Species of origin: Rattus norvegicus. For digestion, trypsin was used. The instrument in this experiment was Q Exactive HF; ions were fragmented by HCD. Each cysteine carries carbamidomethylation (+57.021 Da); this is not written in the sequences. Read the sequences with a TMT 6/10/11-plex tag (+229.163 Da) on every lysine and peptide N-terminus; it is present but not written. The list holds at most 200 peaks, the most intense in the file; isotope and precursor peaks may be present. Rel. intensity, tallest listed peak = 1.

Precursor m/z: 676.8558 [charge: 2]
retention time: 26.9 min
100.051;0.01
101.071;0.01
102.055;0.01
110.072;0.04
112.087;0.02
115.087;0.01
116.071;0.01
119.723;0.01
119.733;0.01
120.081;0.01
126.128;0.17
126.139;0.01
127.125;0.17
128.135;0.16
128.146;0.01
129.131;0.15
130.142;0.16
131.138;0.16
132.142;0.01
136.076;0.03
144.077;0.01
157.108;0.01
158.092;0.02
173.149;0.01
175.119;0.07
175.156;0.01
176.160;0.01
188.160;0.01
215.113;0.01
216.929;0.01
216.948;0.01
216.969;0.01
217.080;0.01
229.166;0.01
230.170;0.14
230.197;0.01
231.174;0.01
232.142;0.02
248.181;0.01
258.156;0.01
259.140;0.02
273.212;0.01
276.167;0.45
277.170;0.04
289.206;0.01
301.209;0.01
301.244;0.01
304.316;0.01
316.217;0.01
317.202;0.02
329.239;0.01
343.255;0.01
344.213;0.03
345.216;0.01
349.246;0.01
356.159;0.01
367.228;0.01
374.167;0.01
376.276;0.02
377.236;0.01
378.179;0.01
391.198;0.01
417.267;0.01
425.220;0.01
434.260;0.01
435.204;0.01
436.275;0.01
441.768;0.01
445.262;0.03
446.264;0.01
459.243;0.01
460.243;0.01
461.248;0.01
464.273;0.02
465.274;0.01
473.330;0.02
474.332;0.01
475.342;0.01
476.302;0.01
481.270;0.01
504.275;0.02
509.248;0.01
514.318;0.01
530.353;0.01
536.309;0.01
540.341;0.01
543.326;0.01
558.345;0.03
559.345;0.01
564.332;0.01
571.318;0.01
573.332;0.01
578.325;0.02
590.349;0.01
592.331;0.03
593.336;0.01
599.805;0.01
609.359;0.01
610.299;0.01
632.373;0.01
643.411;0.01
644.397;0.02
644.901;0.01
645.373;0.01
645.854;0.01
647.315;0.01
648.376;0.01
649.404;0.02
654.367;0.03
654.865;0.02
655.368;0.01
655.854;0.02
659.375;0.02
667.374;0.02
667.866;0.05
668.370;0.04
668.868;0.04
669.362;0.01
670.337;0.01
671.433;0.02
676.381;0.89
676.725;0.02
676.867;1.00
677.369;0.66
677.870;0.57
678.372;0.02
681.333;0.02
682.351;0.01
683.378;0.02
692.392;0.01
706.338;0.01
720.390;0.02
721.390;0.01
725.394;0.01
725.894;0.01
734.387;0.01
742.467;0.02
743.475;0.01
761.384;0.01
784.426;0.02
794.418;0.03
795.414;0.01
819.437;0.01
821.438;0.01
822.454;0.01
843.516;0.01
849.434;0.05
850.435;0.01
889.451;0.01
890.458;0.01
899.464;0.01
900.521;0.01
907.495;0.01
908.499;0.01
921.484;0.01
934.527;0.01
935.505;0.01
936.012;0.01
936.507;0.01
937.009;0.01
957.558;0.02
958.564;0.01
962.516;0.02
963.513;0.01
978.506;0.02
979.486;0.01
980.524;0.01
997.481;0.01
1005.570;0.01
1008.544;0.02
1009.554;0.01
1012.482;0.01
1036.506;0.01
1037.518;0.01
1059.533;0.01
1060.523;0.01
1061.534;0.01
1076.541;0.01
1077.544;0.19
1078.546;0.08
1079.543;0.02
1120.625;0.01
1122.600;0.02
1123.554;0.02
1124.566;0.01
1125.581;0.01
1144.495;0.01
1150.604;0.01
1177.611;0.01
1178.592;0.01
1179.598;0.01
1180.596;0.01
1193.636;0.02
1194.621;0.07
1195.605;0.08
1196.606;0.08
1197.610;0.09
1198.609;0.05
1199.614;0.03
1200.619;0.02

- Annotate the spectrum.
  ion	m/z
y2	276.167
b7	1077.544
reporter ion	126.128
reporter ion	127.125
reporter ion	131.138
reporter ion	130.142
reporter ion	128.135
reporter ion	129.131
whole tag	230.170
b7 iso1	1078.546
y1	175.119
b5	849.434
y2 iso1	277.170
b3	592.331
b1	317.202
y1-NH3	158.092
b2	464.273
b4	720.390
y2-NH3	259.140
b7 iso2	1079.543
b6	962.516
y4	504.275
Imm-R-NH3	112.087
b5 iso1	850.435
b8	1178.592
whole tag iso1	231.174
y8	1036.506
b8 iso2	1180.596
b8 iso1	1179.598
b7-NH3	1060.523
b4 iso1	721.390
y6	761.384
a5	821.438
y1-H2O	157.108
a1	289.206
b7-H2O	1059.533
b6 iso1	963.513
a2	436.275
b3 iso1	593.336
y8 iso1	1037.518
a4	692.392
y2-H2O	258.156
y3-NH3	374.167
Imm-Q	101.071
Imm-F	120.081
reporter ion iso1	132.142
a6	934.527
b2 iso1	465.274
y3	391.198
Imm-E	102.055
a8	1150.604
int DT	217.080
a3	564.332
b7-NH3 iso1	1061.534

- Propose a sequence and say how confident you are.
  SFQQELDTR, almost certain
Another precursor seems to contribute: NTIIATGGYGR/2 at m/z 676.38, with y2 232.142, b2 445.262, y5 509.248, b3 558.345, y6 610.299, b4 671.433, y7 681.333, b5 742.467, y8 794.418, b6 843.516, b8 957.558, y10 1008.544, b9 1120.625